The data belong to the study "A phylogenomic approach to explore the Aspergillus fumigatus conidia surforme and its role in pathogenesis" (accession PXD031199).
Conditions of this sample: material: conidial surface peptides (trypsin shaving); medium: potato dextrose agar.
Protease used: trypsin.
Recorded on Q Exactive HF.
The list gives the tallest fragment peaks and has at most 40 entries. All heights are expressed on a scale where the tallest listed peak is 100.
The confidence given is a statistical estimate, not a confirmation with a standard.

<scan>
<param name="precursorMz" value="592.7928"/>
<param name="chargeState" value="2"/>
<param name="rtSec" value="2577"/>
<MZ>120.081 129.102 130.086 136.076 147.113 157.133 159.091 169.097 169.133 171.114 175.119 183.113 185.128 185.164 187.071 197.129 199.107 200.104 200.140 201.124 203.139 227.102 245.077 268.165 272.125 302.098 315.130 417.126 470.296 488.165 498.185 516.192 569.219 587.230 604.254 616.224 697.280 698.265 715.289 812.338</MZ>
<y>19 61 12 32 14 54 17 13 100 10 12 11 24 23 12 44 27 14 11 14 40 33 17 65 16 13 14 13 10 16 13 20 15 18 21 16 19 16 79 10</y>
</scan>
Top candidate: VGDEDAQPVALA, 99%
Formula: C50H81N13O20 | Theoretical neutral mass: 1183.5721 Da | Precursor error: -0.9 ppm | Intensity explained: 45% | Bonds covered: 6 of 11 | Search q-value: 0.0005 | Measured neutral mass: 1183.571 Da | Cleavage: one end was not made by the enzyme | Stretches of unproven order: V1-D3, E4-D5, V9-A10, L11-A12
Fragment annotation: a2+ 129.102 | y2-H2O+ 185.128 | y2+ 203.139 | int PVA 268.165 | b3+ 272.125 | int GDE 302.098 | int DAQ 315.130 | int GDED 417.126 | y5+ 470.296 | b5-H2O+ 498.185 | b5+ 516.192 | b6-H2O+ 569.219 | b6+ 587.230 | b7-H2O+ 697.280 | b7-NH3+ 698.265 | b7+ 715.289 | b8+ 812.338